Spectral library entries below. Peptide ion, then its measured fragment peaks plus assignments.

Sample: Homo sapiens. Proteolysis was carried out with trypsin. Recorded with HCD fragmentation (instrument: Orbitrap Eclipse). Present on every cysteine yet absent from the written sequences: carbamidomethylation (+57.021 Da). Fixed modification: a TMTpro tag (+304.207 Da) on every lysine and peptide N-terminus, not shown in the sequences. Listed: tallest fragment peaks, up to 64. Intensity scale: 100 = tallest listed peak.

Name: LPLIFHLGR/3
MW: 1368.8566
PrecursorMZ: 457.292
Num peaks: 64
110.07 12 immonium H
112.05 4
112.06 3
118.19 4
118.19 4
118.20 3
120.08 16 immonium F
124.83 3
124.85 3
124.85 3
124.89 3
139.96 4
139.99 3
140.01 3
148.52 3
148.54 3
148.56 3
148.59 4
158.01 3
158.09 3 y(1)-NH3
168.37 3
175.12 11 y(1)
181.61 18
181.61 14
183.15 5 PL-CO internal
192.40 3
199.18 3
206.35 3
211.14 4 PL internal
215.11 5 y(2)-NH3
221.91 3
223.15 5 HL-CO internal
232.14 14 y(2)
241.64 17 y(4) 2+
251.15 9 HL internal
268.11 4
285.13 19 FH internal
297.66 3
305.21 10 intact tag
305.67 3
315.18 4 y(5) 2+
325.20 4
345.22 29 y(3)
390.30 15 a(1)
392.24 6
398.22 11 IFH internal
417.29 3
418.30 100 b(1)
465.25 4 y(4)-NH3
482.28 27 y(4)
515.35 6 b(2)
539.31 3
571.39 5
600.44 11 a(3)
604.36 4
628.43 45 b(3)
629.35 47 y(5)
668.35 16
702.43 5
741.52 6 b(4)
742.43 18 y(6)
799.39 5
855.52 5 y(7)
952.57 12 y(8)
Chance of being right: 99%

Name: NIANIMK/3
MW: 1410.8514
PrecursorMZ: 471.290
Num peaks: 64
110.07 2
120.08 9
136.08 7
148.86 4
148.86 3
155.12 3
169.13 6
175.12 2
181.61 5
183.11 3
186.09 5 AN internal
200.14 12 NI-CO internal
217.14 3
228.13 2 NI internal
230.17 8
232.18 3
233.18 4
244.16 4
252.68 4
254.15 4
302.19 7
305.21 13 intact tag
323.22 2
388.29 5
391.26 4 a(1)
392.24 6
415.75 3
418.25 4
418.30 3
419.26 74 b(1)
420.24 2
450.32 6
451.32 100 y(1)
461.30 2
463.28 3
504.34 19 a(2)
505.28 3
505.33 4
506.29 11
531.34 4
532.34 94 b(2)
548.37 3
551.35 3
564.40 11
575.38 3 a(3)
576.37 11
581.36 3
582.36 76 y(2)
603.38 46 b(3)
618.41 3
622.39 4
625.36 7
628.82 2
653.35 13
663.47 2
672.40 3
689.42 10 a(4)
695.44 7 y(3)
711.43 2
716.42 3
717.42 75 b(4)
739.43 6
809.48 6 y(4)
830.50 3 b(5)
Chance of being right: 99%

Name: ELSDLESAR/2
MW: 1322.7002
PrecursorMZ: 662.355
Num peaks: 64
112.09 1 immonium R-NH3
158.09 8 y(1)-NH3
159.08 2 SA internal
175.12 21 y(1)
181.61 4
229.13 4 y(2)-NH3
230.17 8
233.18 2
243.13 2 LE internal
246.16 4 y(2)
305.21 3 intact tag
316.15 2 LSD internal
316.16 6 y(3)-NH3
333.19 26 y(3)
375.20 1
406.26 3 a(1)
431.74 2
434.26 17 b(1)
445.19 1 SDLE internal
451.32 1
462.23 3 y(4)
547.34 7 b(2)
558.28 2 y(5)-NH3
575.31 72 y(5)
616.36 1 b(3)-H2O
634.37 5 b(3)
641.34 2
647.35 2
653.35 9 precursor-H2O 2+
673.31 2 y(6)-NH3
690.34 4 y(6)
731.39 2 b(4)-H2O
749.40 45 b(4)
777.37 6 y(7)
834.49 1 a(5)
862.48 13 b(5)
890.45 22 y(8)
963.53 2 a(6)
991.52 14 b(6)
1019.49 3
1060.54 3 b(7)-H2O
1076.52 3
1078.55 5 b(7)
1091.53 3
1094.54 11
1109.55 1
1131.58 1 b(8)-H2O
1133.55 1
1144.56 1
1145.54 7
1148.56 4
1149.56 7
1150.57 8
1151.56 19
1162.57 30
1163.57 44
1166.58 34
1167.58 43
1168.58 100
1191.56 3
1193.57 2
1195.57 3
1196.58 4
1197.58 7
Chance of being right: 99%

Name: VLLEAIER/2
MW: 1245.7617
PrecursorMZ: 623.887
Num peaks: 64
110.07 5
112.07 2
116.07 2
118.22 3
120.74 3
124.87 2
124.87 3
139.99 2
157.97 2
158.04 2
158.09 3 y(1)-NH3
175.12 39 y(1)
181.61 3
181.61 16
230.17 5
233.18 5
243.13 3
269.12 5
287.13 5 y(2)-NH3
304.16 3 y(2)
305.21 7 intact tag
314.17 4 LEA internal
315.73 3
323.22 5
356.22 4 LLE internal
376.29 8 a(1)
380.25 6
400.22 3 y(3)-NH3
404.28 22 b(1)
415.77 5
417.24 2 y(3)
427.25 5 LLEA internal
471.26 3 y(4)-NH3
488.28 30 y(4)
508.34 4
517.36 12 b(2)
614.88 2 precursor-H2O 2+
617.32 5 y(5)
630.45 15 b(3)
730.41 6 y(6)
759.49 22 b(4)
830.53 30 b(5)
843.49 20 y(7)
896.46 4
915.61 2 a(6)
942.56 3
943.61 7 b(6)
1010.55 2
1014.59 5
1017.60 7
1068.60 9
1071.61 2
1072.64 6 b(7)
1073.62 4
1074.62 6
1085.63 76
1086.63 100
1089.64 43
1090.64 45
1091.64 53
1113.62 3
1114.62 7
1117.63 5
1119.64 3
Chance of being right: 99%

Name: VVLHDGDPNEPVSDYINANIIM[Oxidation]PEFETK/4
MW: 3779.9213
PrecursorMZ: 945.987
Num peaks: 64
110.07 7 immonium H
136.07 27 immonium Y
169.13 8
180.10 16
181.10 9
181.61 29
181.61 54
186.09 16 NA internal
199.11 17 EP-CO internal
212.10 10 PN internal
227.10 26 EP internal
228.13 8 IN internal
230.17 11
300.13 8 NAN internal
305.21 16 intact tag
341.14 15 PNE internal
366.13 8 SDY internal
374.17 9 PEF internal
381.18 7
399.19 18 PVSD internal
404.28 22 b(1)
418.30 8
425.14 7 HDGD internal
434.76 7 b(5) 2+
451.32 40 y(1)
463.27 9 b(6) 2+
503.35 25 b(2)
520.79 53 b(7) 2+
527.79 15 y(6) 2+
534.25 7
552.37 43 y(2)
562.25 11 PVSDY internal
616.43 33 b(3)
626.33 29 b(9) 2+
676.86 14
681.41 29 y(3)
690.85 100 b(10) 2+
739.38 10 b(11) 2+
739.88 11 b(11) 2+ M+1
747.37 10
753.49 12 b(4)
775.42 11
788.92 21 b(12) 2+
789.42 26 b(12) 2+ M+1
828.48 29 y(4)
832.93 10
868.52 13 b(5)
880.94 8 b(14)-H2O 2+
881.43 17 b(14)-NH3 2+
889.94 68 b(14) 2+
957.48 10
957.98 16
971.47 27 b(15) 2+
971.98 38 b(15) 2+ M+1
1028.52 15
1040.56 76 b(7)
1054.57 69 y(6)
1085.54 12
1121.06 10
1137.61 14 y(7)-CH4SO
1178.08 9
1251.67 7
1252.66 7
1380.70 15 b(10)
Chance of being right: 99%